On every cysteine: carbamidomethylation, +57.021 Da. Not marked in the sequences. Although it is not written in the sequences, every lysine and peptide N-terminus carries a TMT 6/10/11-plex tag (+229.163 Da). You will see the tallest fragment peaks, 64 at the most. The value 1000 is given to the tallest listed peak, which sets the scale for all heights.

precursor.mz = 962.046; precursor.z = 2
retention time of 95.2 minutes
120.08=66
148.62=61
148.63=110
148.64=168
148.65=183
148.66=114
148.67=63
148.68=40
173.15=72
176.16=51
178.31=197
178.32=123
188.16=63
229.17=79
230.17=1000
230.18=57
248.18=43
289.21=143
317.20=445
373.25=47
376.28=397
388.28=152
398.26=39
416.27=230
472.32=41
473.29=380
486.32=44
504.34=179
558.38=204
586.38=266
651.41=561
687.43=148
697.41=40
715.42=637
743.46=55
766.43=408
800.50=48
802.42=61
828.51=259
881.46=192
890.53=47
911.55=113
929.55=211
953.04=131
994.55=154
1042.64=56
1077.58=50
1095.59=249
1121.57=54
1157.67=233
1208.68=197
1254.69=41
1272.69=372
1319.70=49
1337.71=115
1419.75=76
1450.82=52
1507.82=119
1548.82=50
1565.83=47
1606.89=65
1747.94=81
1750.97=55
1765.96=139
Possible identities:
  SVGLELTLDDFQK [0.99]
Modifications: only the fixed ones | Elemental formula: C81[13C]8H145N17[15N]2O27 | Calculated mass: 1922.0766 Da | Share of listed intensity explained: 79% | Bonds covered: 12 of 12 | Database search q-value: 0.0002 | Residues the ladder does not order: none
What each peak is:
120.08,immonium F
230.17,whole tag
289.21,a1
317.20,b1
376.28,y1
388.28,a2
398.26,b2-18
416.27,b2
473.29,b3
486.32,y2-18
504.34,y2
558.38,a4
586.38,b4
651.41,y3
687.43,a5
697.41,b5-18
715.42,b5
766.43,y4
828.51,b6
881.46,y5
911.55,b7-18
929.55,b7
953.04,precursor-18^2+
994.55,y6
1042.64,b8
1077.58,y7-18
1095.59,y7
1157.67,b9
1208.68,y8
1254.69,b10-18
1272.69,b10
1319.70,y9-18
1337.71,y9
1419.75,b11
1450.82,y10
1507.82,y11
1606.89,y12

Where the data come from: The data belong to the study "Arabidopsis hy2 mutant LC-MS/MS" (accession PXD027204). The sample originates from Arabidopsis thaliana. Cleaved with trypsin. Setup: Orbitrap Fusion Lumos, HCD.